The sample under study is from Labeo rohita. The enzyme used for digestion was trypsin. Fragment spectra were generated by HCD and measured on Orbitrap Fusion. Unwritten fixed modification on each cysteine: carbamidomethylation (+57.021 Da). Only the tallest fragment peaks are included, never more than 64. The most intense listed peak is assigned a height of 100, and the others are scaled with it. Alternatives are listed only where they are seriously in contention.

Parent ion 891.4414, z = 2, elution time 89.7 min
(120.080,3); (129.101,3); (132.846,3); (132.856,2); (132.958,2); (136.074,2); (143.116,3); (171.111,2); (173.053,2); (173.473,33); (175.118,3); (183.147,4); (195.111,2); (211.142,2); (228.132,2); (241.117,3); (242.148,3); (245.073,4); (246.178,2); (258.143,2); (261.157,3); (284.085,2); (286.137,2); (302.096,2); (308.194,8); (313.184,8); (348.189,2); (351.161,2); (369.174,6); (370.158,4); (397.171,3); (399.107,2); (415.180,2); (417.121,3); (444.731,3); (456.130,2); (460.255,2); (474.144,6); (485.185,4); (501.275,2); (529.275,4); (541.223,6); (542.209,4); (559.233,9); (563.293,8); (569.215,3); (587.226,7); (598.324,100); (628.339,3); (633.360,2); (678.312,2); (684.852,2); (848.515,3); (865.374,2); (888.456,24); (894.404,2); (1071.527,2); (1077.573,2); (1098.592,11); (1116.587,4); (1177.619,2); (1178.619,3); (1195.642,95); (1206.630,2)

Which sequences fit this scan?
GDEDGIPPIPIDMSGIR, probability 99%

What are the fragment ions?
598.324 (y(11) 2+), 1195.642 (y(11)), 888.456 (y(8)), 1098.592 (y(10)), 559.233 (a(6)), 563.293 (y(5)), 308.194 (int IPP), 587.226 (b(6)), 474.144 (b(5)), 183.147 (int IP-CO), 245.073 (int DE), 569.215 (b(6)-H2O), 417.121 (b(4)), 444.731 (y(8) 2+), 1178.619 (y(11)-NH3), 143.116 (int GI-CO), 175.118 (y(1)), 173.053 (b(2)), 286.137 (int DGI), 211.142 (int IP), 195.111 (int PP), 456.130 (b(5)-H2O), 258.143 (int SGI), 633.360 (int PPIPID), 302.096 (b(3)), 501.275 (y(9) 2+), 171.111 (int GI), 678.312 (y(6)), 399.107 (b(4)-H2O), 415.180 (int EDGI), 284.085 (b(3)-H2O)

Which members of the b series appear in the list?
b2, b3, b4, b5 and b6.

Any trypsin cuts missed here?
No missed cleavages.

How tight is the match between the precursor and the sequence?
Theory gives m/z 891.4406; the error is then +1.0 ppm.